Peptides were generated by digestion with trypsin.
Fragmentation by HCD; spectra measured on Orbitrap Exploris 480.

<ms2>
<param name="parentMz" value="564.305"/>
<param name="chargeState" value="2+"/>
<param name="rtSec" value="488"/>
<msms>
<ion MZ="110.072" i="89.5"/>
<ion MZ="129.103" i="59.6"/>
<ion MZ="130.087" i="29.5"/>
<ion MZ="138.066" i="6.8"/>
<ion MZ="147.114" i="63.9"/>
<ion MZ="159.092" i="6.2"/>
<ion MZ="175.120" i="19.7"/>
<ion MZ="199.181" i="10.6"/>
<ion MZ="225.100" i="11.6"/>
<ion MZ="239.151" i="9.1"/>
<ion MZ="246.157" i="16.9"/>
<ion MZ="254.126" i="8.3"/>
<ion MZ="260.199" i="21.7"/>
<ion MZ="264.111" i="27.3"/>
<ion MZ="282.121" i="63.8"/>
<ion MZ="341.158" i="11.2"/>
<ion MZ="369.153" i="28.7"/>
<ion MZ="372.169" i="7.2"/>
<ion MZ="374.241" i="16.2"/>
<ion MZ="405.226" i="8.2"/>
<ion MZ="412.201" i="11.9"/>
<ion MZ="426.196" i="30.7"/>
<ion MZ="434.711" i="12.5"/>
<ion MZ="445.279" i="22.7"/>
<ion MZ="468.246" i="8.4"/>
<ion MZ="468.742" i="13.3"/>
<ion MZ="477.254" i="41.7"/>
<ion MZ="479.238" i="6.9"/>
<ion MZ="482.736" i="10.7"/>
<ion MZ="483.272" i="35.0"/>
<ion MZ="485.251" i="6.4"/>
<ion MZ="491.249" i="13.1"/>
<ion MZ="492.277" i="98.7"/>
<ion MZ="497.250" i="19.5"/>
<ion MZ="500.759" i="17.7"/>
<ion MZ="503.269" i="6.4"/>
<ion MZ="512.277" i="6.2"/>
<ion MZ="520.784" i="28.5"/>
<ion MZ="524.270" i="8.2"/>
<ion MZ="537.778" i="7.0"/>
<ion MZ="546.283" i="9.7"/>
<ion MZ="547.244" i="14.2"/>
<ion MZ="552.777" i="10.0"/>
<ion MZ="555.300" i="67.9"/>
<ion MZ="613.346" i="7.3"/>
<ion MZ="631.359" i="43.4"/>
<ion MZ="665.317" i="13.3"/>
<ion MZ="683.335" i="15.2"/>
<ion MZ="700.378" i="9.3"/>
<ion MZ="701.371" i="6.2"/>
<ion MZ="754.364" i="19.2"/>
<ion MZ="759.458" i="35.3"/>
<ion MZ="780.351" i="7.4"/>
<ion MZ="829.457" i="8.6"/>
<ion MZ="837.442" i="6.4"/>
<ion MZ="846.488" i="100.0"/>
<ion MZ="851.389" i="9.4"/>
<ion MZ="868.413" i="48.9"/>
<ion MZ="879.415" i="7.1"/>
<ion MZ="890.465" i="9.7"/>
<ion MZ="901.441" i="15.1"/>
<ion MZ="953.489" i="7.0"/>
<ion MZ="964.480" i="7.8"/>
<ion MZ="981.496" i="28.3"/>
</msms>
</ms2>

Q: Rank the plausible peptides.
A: {"SGHSKWANIK": 0.99}

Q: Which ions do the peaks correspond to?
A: 110.072: Imm-H; 129.103: y1-H2O+; 130.087: y1-NH3+; 147.114: y1+; 159.092: Imm-W; 225.100: int. HS; 254.126: a3+; 260.199: y2+; 264.111: b3-H2O+; 282.121: b3+; 341.158: a4+; 369.153: b4+; 372.169: int. WAN; 374.241: y3+; 426.196: b8-NH3++; 434.711: b8++; 445.279: y4+; 479.238: b5-H2O+; 482.736: b9-NH3++; 483.272: y8-H2O++; 485.251: int. WANI; 491.249: b9++; 492.277: y8++; 497.250: b5+; 512.277: y9-NH3++; 520.784: y9++; 555.300: p-H2O++; 631.359: y5+; 665.317: b6-H2O+; 683.335: b6+; 754.364: b7+; 759.458: y6+; 829.457: y7-NH3+; 846.488: y7+; 851.389: b8-NH3+; 868.413: b8+; 964.480: b9-NH3+; 981.496: b9+